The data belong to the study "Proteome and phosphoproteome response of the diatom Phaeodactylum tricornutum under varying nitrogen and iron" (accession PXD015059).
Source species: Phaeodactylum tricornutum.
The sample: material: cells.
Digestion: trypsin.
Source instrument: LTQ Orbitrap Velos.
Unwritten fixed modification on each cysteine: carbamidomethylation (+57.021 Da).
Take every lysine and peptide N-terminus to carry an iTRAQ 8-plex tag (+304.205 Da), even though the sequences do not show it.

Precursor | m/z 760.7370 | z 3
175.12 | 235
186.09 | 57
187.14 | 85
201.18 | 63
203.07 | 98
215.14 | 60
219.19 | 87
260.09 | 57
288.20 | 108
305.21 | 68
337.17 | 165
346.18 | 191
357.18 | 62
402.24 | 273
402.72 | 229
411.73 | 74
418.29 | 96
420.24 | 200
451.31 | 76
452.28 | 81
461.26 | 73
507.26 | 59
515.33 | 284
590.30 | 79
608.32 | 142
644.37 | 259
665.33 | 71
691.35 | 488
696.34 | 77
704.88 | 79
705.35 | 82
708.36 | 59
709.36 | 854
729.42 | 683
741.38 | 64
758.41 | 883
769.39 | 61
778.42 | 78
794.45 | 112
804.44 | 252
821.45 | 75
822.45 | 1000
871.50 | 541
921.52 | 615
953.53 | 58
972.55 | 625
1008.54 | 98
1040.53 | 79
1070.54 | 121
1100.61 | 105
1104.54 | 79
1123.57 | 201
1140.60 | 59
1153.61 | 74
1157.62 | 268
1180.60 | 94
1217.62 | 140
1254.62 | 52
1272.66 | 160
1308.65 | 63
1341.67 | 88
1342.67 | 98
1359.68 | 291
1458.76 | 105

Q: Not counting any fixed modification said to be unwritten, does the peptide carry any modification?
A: No, none to report.

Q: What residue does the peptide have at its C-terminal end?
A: Arginine, i.e. R.

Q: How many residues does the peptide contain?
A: 18 residues long.

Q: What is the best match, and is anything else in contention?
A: DSTTIVSDGQTLNEINIR (secure, 99%)

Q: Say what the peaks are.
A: 822.45: b5 | 758.41: y6 | 709.36: b4 | 972.55: y8 | 921.52: b6 | 871.50: y7 | 691.35: b4-H2O | 1359.68: y12 | 515.33: y4 | 402.24: y3 | 1157.62: y10 | 644.37: y5 | 804.44: b5-H2O | 175.12: y1 | 1123.57: b8 | 420.24: b1 | 1272.66: y11 | 608.32: b3 | 794.45: a5 | 288.20: y2 | 1458.76: y13 | 1100.61: y9 | 1008.54: b7 | 203.07: internal-SD | 1342.67: y12-NH3 | 1180.60: b9 | 1341.67: y12-H2O | 187.14: internal-TI-CO | 590.30: b3-H2O | 741.38: y6-NH3 | 1308.65: b10 | 357.18: internal-LNE | 215.14: internal-TI | 507.26: b2 | 1140.60: y10-NH3 | 186.09: internal-GQ | 260.09: internal-SDG | 1254.62: y11-H2O

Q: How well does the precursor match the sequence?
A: The error is -0.9 ppm, given a calculated m/z of 760.7377.